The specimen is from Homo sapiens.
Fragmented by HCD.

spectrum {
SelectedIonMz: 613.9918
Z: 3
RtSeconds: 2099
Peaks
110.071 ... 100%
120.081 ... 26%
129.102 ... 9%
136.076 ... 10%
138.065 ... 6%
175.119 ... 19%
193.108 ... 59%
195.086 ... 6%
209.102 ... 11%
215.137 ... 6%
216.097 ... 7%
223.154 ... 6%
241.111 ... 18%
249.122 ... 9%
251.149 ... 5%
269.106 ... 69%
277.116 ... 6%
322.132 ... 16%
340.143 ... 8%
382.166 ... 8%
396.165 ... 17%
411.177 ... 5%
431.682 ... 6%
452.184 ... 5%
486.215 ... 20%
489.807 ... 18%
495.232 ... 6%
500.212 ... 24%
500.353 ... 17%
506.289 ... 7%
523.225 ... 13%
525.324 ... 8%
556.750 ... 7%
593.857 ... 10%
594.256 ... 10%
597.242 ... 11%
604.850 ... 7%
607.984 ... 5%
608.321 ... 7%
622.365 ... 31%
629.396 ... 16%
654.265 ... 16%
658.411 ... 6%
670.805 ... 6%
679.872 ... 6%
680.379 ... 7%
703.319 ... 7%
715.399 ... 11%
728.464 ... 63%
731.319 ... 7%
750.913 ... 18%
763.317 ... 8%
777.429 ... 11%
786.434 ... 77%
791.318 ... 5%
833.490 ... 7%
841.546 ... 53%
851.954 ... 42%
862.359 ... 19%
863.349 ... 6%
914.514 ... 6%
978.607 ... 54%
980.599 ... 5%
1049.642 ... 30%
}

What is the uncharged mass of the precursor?
From (m/z − 1.00728) × 3 we get 1838.954 Da.

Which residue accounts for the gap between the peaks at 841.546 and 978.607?
The observed gap, 137.061, agrees with the residue mass of histidine (H), 137.059.

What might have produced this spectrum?
1) HMAAADGHAHIVELLVR, 99%

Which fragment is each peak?
110.071 immonium H; 786.434 y_15^2; 269.106 b_2; 728.464 y_6; 978.607 y_8; 841.546 y_7; 851.954 y_16^2; 622.365 y_11^2; 1049.642 y_9; 500.212 b_10^2; 175.119 y_1; 862.359 b_9; 750.913 y_14^2; 241.111 a_2; 489.807 y_8^2; 396.165 b_8^2; 500.353 y_4; 629.396 y_5; 322.132 b_3-H2O; 654.265 b_7; 209.102 int. HA; 715.399 y_13^2; 597.242 b_6; 777.429 y_15-H2O^2; 593.857 y_10^2; 340.143 b_3; 525.324 y_9^2; 608.321 parent-NH3^3; 556.750 b_11^2; 680.379 y_12^2 iso1; 223.154 int. HI-CO; 195.086 int. GH; 431.682 b_9^2; 670.805 b_13^2; 679.872 y_12^2; 411.177 b_4; 791.318 b_8; 251.149 int. HI; 607.984 parent-H2O^3

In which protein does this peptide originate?
GA-binding protein subunit beta-2 (GABPB2, Q8TAK5), residues 76 to 92.

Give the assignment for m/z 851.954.
That's y_16^2 at m/z 851.954, in other words the last 16 residues (MAAADGHAHIVELLVR), charge 2+.